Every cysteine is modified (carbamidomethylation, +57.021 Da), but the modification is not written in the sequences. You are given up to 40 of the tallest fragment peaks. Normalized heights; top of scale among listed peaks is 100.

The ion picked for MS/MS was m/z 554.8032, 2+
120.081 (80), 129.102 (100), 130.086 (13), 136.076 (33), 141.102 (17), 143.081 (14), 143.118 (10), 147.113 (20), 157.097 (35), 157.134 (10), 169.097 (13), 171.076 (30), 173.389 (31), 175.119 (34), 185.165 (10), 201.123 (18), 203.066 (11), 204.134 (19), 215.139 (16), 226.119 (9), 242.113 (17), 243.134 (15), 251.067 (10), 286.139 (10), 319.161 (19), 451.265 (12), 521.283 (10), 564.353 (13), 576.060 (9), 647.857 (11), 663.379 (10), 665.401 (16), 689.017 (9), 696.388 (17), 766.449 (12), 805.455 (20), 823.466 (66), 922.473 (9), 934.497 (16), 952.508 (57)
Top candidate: [Carbamyl]-IEGTTLYIR (85%)
Molecular formula: C49H81N13O16
Mass error: -0.5 ppm
Backbone bonds with an ion: 7 of 8
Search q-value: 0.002
Ions assigned: a1 at 129.102, Imm-Y at 136.076, b1 at 157.097, y1 at 175.119, int. TL at 215.139, b2 at 286.139, y3 at 451.265, y4 at 564.353, y5 at 665.401, y6 at 766.449, y7-H2O at 805.455, y7 at 823.466, b8 at 934.497, y8 at 952.508

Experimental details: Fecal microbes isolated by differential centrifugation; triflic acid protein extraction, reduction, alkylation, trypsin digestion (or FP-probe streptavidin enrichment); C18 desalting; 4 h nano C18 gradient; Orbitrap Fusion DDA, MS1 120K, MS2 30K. enzyme=trypsin. Which instrument and fragmentation? Orbitrap Fusion and HCD.